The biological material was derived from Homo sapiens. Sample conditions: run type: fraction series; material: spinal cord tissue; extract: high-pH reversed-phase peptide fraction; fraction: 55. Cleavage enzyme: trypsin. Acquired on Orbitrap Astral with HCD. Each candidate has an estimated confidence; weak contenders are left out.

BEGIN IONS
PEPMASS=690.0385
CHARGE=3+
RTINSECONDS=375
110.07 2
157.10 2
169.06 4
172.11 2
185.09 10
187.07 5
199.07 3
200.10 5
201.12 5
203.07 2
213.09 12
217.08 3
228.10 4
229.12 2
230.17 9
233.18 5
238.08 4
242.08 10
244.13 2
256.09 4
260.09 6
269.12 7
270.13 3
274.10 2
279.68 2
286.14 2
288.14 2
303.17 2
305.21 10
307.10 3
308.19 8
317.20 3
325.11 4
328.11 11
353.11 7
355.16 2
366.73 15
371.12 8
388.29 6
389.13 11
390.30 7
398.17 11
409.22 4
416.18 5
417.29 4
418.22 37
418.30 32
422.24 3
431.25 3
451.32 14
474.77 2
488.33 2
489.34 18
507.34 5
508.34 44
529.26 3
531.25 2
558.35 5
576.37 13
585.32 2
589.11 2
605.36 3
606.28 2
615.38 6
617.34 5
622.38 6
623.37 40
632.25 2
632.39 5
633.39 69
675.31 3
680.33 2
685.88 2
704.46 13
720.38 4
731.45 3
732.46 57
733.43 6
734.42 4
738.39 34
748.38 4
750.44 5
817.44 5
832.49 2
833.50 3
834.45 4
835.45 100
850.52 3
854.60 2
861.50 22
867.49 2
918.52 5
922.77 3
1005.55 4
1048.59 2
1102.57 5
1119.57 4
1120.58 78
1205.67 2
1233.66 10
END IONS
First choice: (+304.21)-LASGVEGSDIPDDGK(+304.21) (prob. 99%)
Molecular formula: C76[13C]14H148N18[15N]4O32
Mass error: -2.1 ppm
Intensity explained: 77%
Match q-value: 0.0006
Source protein: Serine/threonine-protein kinase OSR1 (OXSR1, O95747)
Protein's organism: Homo sapiens
Peaks accounted for: 835.45 = y5, 1120.58 = b9, 633.39 = b4, 732.46 = b5, 508.34 = y2, 623.37 = y3, 418.22 = y5^2+, 738.39 = y4, 418.30 = b1, 861.50 = b6, 489.34 = b2, 451.32 = y1, 704.46 = a5, 576.37 = b3, 213.09 = int. PD, 389.13 = int. EGSD, 328.11 = int. PDD, 185.09 = int. PD-CO, 242.08 = int. GSD-H2O, 1233.66 = b10, 305.21 = intact tag, 390.30 = a1, 615.38 = b4-H2O, 260.09 = int. GSD, 1102.57 = b9-H2O, 918.52 = b7, 817.44 = y5-H2O, 558.35 = b3-H2O, 201.12 = int. VE-CO, 187.07 = int. EG, 720.38 = y4-H2O, 256.09 = int. EGS-H2O, 169.06 = int. EG-H2O, 409.22 = y5-H2O^2+, 1005.55 = b8, 605.36 = y3-H2O, 833.50 = a6, 157.10 = int. GV, 229.12 = int. VE, 274.10 = int. EGS, 1205.67 = a10, 244.13 = int. SGV, 203.07 = int. SD, 286.14 = int. GVE, 474.77 = y6^2+